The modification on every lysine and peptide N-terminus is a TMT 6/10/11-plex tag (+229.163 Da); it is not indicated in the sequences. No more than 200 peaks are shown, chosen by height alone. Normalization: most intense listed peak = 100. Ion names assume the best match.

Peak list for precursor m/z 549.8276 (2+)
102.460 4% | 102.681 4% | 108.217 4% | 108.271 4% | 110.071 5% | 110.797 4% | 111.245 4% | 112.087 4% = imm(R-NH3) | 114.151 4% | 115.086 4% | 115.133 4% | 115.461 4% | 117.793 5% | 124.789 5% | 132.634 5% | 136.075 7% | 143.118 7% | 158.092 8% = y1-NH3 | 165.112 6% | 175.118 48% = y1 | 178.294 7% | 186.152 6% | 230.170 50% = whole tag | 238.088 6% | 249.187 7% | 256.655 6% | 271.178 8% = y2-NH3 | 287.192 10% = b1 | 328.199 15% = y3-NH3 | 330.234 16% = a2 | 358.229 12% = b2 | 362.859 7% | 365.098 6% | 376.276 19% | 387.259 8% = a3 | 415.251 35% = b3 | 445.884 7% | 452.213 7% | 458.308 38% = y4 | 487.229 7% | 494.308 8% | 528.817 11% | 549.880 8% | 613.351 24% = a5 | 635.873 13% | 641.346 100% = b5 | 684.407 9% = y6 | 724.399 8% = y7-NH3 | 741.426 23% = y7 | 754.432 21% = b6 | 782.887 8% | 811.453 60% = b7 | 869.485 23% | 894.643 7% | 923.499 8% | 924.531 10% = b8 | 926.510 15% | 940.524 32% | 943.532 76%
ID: GAGPELGLR - 0.99
Calculated monoisotopic mass: 1097.6396 Da; Precursor error: +1.0 ppm; Intensity explained: 58%; Backbone bonds with an ion: 7 of 8; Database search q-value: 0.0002; From protein: Aldehyde dehydrogenase 16 family member A1 (ALDH16A1, A0A8C0LVR1); Position in protein: 842-850; Organism: Canis lupus; Observed mass: 1097.641 Da; Stretches of unproven order: P4-E5

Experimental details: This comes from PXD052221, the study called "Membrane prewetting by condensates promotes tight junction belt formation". The sample comes from Canis lupus familiaris. Enzymatic digestion was performed using trypsin. Note that the instrument was Orbitrap Fusion Lumos.